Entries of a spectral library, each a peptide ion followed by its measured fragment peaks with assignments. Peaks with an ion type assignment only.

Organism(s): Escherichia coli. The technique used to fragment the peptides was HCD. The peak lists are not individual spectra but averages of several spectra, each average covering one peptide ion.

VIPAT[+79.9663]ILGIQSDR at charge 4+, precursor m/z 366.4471
175.119 43 y1
185.165 10 a2
213.159 16 b2
310.212 15 b3
377.173 56 y3
464.286 65 b5-H3PO4
505.236 17 y4
576.824 26 y11-H3PO4++
658.315 11 y6-NH3
675.341 81 b6
771.400 13 y7-NH3
788.424 100 b7
901.508 11 y8
1055.586 32 y10-H3PO4
1056.574 11 y10-H3PO4 iso1
Estimated confidence: 99%

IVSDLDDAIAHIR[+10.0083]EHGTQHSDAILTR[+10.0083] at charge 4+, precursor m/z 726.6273
101.071 24 imm(Q)
102.055 13 imm(E)
110.071 61 imm(H)
185.164 100 a2
213.159 30 b2
302.097 12 int(DDA)
583.379 49 y5
698.406 11 y6
785.438 25 y7
820.920 7 y14++
877.462 11 y15++
922.501 15 y8
945.991 18 y16++
981.510 31 y17++
1038.053 13 y18++
1073.571 12 y19++
1131.079 8 y20++
1188.594 10 y21++
1208.622 8 y11
Estimated confidence: 99%